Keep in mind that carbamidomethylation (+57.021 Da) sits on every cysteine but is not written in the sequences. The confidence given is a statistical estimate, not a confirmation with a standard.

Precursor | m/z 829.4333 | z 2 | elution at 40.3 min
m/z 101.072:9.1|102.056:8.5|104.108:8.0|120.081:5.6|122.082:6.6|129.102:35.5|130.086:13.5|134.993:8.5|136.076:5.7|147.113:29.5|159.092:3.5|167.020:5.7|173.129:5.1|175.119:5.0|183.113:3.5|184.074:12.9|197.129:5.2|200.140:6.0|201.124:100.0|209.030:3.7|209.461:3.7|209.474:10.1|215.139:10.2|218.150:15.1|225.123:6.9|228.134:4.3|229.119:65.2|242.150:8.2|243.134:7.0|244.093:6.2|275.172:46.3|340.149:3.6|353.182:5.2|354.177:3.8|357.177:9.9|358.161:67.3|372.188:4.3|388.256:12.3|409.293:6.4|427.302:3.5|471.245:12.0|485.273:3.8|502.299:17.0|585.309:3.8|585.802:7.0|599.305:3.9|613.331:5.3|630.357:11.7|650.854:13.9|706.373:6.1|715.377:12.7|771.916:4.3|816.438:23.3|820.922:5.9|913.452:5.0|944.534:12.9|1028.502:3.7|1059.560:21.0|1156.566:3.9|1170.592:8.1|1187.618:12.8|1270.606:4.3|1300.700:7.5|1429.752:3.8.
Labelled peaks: 147.113 is y1 | 218.150 is y2 | 275.172 is y3 | 388.256 is y4 | 502.299 is y5 | 630.357 is y6 | 816.438 is y7 | 944.534 is y8 | 1059.560 is y9 | 1187.618 is y10 | 1300.700 is y11 | 650.854 is y11²⁺ | 1429.752 is y12 | 715.377 is y12²⁺ | 771.916 is y13²⁺ | 229.119 is b2 | 358.161 is b3 | 471.245 is b4 | 599.305 is b5 | 1028.502 is b8 | 1156.566 is b9 | 1270.606 is b10 | 129.102 is y1-H2O | 130.086 is y1-NH3 | 200.140 is y2-H2O | 485.273 is y5-NH3 | 613.331 is y6-NH3 | 1170.592 is y10-NH3 | 585.309 is y10-H2O²⁺ | 585.802 is y10-NH3²⁺ | 706.373 is y12-H2O²⁺ | 340.149 is b3-H2O | 201.124 is a2 | 820.922 is prec-NH3²⁺ | 215.139 is internal IE-CO | 225.123 is internal IE-H2O | 228.134 is internal NI | 242.150 is internal LQ | 243.134 is internal IE | 244.093 is internal QD | 357.177 is internal LQD | 372.188 is internal QDK | 101.072 is imm. Q | 102.056 is imm. E | 159.092 is imm. W
First choice: DIELQDKWQNIGAK
P(correct): 99%
Not ruled out: none
Molecular formula: C73H116N20O24
Calculated mass: 1656.8471 Da
Precursor mass error: +3.0 ppm
Matched intensity: 86%
Cleavages seen: 13 of 13
Order not shown by the fragments: none

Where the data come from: The sample originates from Macrostomum lignano. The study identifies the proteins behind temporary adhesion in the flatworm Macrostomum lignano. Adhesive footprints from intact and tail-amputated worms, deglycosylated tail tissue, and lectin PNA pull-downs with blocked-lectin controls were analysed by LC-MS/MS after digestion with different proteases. Sample details: strain: DV1. Proteolysis: trypsin. Fragmentation by HCD; spectra measured on Q Exactive.